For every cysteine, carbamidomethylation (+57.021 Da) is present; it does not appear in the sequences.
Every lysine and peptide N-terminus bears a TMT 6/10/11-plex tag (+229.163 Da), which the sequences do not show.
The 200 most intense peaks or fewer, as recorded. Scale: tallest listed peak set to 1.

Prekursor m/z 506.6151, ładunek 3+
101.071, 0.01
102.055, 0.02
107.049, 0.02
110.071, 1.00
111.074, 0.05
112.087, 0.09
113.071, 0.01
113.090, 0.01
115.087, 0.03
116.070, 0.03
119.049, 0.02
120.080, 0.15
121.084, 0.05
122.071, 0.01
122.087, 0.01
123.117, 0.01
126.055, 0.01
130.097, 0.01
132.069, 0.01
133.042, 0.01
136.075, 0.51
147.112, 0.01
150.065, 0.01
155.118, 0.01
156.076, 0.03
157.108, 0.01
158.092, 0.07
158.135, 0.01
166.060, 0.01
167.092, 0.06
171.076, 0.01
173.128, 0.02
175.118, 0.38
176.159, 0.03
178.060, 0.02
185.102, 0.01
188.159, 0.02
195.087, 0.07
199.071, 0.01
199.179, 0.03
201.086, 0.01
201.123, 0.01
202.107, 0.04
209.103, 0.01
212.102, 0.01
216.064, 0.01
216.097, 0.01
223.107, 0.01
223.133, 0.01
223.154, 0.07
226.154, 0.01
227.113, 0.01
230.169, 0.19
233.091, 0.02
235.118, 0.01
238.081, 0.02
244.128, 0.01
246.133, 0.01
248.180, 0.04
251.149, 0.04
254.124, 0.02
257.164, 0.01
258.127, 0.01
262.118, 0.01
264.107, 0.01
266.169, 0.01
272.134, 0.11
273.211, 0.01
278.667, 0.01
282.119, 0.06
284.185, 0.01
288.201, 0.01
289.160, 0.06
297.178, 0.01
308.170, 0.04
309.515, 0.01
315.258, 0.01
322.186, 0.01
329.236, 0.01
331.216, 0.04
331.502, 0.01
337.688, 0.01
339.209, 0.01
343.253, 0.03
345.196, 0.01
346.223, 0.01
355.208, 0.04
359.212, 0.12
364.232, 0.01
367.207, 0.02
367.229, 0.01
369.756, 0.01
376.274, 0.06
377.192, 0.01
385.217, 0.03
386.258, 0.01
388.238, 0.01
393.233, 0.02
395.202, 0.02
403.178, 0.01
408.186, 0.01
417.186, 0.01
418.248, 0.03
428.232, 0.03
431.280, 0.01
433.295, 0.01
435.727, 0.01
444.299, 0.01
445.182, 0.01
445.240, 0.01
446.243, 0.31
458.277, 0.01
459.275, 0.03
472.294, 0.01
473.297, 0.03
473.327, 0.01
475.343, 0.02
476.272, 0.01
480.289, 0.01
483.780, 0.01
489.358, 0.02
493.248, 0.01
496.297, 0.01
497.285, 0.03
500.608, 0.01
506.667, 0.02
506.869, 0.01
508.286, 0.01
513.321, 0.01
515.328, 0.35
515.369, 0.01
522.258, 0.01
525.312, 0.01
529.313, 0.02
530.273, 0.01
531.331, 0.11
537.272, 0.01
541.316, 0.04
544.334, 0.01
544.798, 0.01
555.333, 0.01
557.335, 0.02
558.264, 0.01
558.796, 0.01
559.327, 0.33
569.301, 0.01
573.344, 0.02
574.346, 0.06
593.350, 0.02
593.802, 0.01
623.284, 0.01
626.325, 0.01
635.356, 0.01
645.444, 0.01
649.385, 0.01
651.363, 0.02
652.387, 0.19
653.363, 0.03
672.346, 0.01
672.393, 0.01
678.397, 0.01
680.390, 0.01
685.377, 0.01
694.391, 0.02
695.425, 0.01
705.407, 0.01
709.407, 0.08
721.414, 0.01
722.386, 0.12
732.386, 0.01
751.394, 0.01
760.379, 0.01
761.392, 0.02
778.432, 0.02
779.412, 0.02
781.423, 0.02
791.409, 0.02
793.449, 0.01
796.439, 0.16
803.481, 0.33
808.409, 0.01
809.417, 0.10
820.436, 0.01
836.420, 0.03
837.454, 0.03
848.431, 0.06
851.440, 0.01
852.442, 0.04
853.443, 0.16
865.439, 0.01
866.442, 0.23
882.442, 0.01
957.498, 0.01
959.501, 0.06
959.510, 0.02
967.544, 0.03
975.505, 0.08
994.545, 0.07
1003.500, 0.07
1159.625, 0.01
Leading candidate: ESIYSGHIINR [99%]
Modified residues: only the fixed ones; Precursor error: +2.2 ppm; Share of listed intensity explained: 68%; Backbone bonds with an ion: 10 of 10; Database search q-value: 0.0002; Species: Nematostella vectensis; Order not shown by the fragments: none
Fragment ions:
102.055,immonium E
110.071,immonium H
111.074,immonium H M+1
112.087,immonium R-NH3
113.090,immonium R-NH3 M+1
136.075,immonium Y
157.108,y1-H2O
158.092,y1-NH3
167.092,internal-GH-CO
173.128,internal-SI-CO
175.118,y1
195.087,internal-GH
201.123,internal-SI
223.154,internal-HI-CO
230.169,whole tag
251.149,internal-HI
264.107,internal-SGH-H2O
272.134,y2-NH3
282.119,internal-SGH
289.160,y2
308.170,internal-GHI
331.216,a1
355.208,y6++
359.212,b1
364.232,internal-HII
385.217,y3-NH3
395.202,internal-SGHI
418.248,a2
428.232,b2-H2O
445.182,internal-YSGH
446.243,b2
493.248,b7-H2O++
500.608,precursor-H2O+++
515.328,y4
531.331,a3
541.316,b3-H2O
558.796,b8++
559.327,b3
635.356,y5-NH3
652.387,y5
694.391,a4
709.407,y6
722.386,b4
778.432,y7-H2O
779.412,y7-NH3
781.423,a5
791.409,b5-H2O
796.439,y7
809.417,b5
848.431,b6-H2O
866.442,b6
959.510,y8
975.505,a7
1003.500,b7
1159.625,y10

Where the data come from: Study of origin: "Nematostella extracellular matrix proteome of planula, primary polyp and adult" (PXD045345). Taxon: Nematostella vectensis. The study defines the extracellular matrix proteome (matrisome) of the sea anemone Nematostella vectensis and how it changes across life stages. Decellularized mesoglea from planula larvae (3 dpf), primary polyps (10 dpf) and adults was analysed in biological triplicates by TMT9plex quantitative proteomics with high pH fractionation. Recorded for this sample: material: decellularized mesoglea (extracellular matrix). Protease: trypsin. Instrument = Q Exactive.